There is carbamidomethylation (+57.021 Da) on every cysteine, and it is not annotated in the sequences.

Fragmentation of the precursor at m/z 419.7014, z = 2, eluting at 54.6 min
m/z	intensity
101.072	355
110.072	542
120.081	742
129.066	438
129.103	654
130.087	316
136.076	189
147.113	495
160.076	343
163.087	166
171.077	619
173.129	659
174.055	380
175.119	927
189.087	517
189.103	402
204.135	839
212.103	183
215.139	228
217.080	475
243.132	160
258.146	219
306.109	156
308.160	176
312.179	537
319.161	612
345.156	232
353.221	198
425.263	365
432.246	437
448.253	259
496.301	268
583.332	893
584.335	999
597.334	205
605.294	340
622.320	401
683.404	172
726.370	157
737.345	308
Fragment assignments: y1 147.113; y2 204.135; y3 319.161; y4 432.246; y5 622.320; y6 737.345; b2 217.080; y1-H2O 129.103; y1-NH3 130.087; y5-NH3 605.294; a2 189.087
Match: TDW(+3.99)LDGK (0.90)
Mods: oxidation to kynurenine on W3; Chemical formula: C36H55N9O14; Precursor error: +1.7 ppm; Explained intensity: 33%; Bond coverage: 6 of 6; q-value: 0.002; Precursor neutral mass: 837.388 Da; Order not shown by the fragments: none

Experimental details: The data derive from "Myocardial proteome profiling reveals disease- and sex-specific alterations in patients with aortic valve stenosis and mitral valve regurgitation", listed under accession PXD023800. organism=Homo sapiens. Sample conditions: run type: pooled QC; method: Q Exactive HF-X, label-free data-dependent acquisition, unfractionated. The peptides come from proteins digested with trypsin. The experiment used HCD for fragmentation.